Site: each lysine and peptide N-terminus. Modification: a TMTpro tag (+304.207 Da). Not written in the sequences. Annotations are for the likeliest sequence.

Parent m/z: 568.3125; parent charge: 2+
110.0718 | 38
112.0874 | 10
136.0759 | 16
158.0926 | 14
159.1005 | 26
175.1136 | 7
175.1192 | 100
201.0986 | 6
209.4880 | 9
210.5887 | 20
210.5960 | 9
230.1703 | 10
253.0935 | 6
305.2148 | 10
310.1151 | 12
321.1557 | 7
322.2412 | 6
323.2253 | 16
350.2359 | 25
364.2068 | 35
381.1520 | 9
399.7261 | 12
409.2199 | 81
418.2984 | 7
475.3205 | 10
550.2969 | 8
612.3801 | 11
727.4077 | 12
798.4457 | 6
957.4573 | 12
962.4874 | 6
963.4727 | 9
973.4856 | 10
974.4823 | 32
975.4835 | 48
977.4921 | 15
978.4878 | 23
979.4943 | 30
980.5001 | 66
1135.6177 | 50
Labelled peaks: 175.12 y1+ | 409.22 y3+ | 418.30 b1+ | 475.32 b2+ | 612.38 b3+ | 727.41 b4+ | 364.21 b4++ | 798.45 b5+ | 399.73 b5++ | 158.09 y1-NH3+ | 321.16 y2-NH3+ | 1135.62 precursor+ | 253.09 internal HD | 310.12 internal GHD | 381.15 internal GHDA | 110.07 immonium H | 112.09 immonium R-NH3 | 136.08 immonium Y | 305.21 cleaved tag
Candidate peptides:
- LGHDAYR - 98%
Elemental formula: C44[13C]7H79N13[15N]2O14
Calculated mass: 1134.6106 Da
Cleavages seen: 6 of 6
Taxon: Homo sapiens
Residues whose order the peaks leave open: none

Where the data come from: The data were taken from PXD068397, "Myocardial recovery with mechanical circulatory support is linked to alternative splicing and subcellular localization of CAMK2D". Origin (species): Homo sapiens. Proteolysis: trypsin. Mass spectrometer used: Q Exactive HF-X. Fragment peaks have been charge-reduced to 1+ wherever their charge could be determined.